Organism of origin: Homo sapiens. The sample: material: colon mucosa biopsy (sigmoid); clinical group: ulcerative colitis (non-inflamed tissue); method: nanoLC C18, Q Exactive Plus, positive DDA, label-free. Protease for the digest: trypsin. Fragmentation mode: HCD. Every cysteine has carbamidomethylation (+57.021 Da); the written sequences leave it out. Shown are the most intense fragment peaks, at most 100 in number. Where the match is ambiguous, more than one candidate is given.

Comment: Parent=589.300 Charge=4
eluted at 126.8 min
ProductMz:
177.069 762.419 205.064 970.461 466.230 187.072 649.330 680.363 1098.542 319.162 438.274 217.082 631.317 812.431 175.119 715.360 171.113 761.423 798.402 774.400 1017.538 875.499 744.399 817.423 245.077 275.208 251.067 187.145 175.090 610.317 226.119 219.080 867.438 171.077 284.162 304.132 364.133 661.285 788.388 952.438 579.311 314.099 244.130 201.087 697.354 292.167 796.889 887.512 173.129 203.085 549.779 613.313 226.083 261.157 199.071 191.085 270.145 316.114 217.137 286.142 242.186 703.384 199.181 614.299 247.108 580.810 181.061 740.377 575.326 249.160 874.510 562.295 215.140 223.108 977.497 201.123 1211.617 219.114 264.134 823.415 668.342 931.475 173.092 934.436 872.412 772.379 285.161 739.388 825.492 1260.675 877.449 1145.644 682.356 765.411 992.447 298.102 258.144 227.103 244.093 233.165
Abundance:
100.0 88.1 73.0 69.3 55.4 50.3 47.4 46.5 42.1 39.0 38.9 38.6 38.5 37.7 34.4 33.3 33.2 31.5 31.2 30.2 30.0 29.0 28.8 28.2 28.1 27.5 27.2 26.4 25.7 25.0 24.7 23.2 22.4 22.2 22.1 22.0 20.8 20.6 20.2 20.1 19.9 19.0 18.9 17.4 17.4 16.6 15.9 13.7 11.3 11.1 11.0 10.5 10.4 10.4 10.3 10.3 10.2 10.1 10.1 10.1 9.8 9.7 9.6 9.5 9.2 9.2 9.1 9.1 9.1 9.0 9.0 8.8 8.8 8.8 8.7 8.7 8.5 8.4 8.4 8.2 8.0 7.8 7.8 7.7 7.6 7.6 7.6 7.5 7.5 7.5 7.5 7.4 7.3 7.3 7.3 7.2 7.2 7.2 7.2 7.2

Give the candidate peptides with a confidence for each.
KNFATSLYSMIKGDTSGDYKK - 99%

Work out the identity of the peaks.
762.419	b7+
970.461	y9+
649.330	b6+
1098.542	y10+
438.274	y3+
631.317	b6-H2O+
715.360	y13++
798.402	y7+
744.399	b7-H2O+
275.208	y2+
610.317	y5+
226.119	b2-NH3+
952.438	y9-H2O+
697.354	y6+
796.889	y14++
549.779	y10++
562.295	b5+
1211.617	y11+

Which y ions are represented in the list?
y2, y3, y5, y6, y7, y9, y10, y11, y13 and y14.